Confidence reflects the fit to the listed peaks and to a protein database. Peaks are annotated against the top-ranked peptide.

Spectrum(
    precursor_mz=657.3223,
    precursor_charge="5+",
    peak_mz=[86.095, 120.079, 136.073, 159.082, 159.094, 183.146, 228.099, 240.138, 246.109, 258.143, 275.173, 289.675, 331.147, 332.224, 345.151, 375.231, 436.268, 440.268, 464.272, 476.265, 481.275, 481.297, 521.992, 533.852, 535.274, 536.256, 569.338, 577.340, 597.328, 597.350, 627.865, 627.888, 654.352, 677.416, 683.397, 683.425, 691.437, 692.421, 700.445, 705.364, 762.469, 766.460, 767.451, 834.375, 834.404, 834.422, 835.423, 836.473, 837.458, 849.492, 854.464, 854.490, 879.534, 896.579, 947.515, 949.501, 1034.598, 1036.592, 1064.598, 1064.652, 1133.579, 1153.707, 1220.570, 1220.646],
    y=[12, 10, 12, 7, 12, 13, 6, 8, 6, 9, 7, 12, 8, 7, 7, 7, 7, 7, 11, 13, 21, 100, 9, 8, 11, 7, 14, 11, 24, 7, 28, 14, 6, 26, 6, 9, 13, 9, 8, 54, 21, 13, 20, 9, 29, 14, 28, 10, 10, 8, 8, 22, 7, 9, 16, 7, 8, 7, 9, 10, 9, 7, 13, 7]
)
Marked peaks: Imm-L/I (86.10) | Imm-F (120.08) | Imm-Y (136.07) | Imm-W (159.09) | internal GTS-H2O (228.10) | internal GTS (246.11) | y(2)-H2O (258.14) | b(5)(2+) (289.68) | internal GLC[Carbamidomethyl] (331.15) | y(3) (375.23) | b(4)-NH3 (464.27) | b(4) (481.30) | b(6) (691.44) | y(6) (705.36) | b(7) (762.47) | y(7) (834.40) | b(8) (849.49) | b(10) (1034.60) | y(9) (1133.58)
First choice: RPLNPLASGQGTSEENTFYSWLEGLC[Carbamidomethyl]VEK 0.90
Modifications: carbamidomethylation on C26; Calculated monoisotopic mass: 3281.5663 Da; Precursor error: +2.7 ppm; Taxon: Homo sapiens; Residues whose order the peaks leave open: R1-N4, G9-Q10, G11-S20, W21-L22, G24-C26, V27-K29

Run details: Origin (species): Homo sapiens. Protein cleavage by trypsin. The measurements were made on TripleTOF 5600.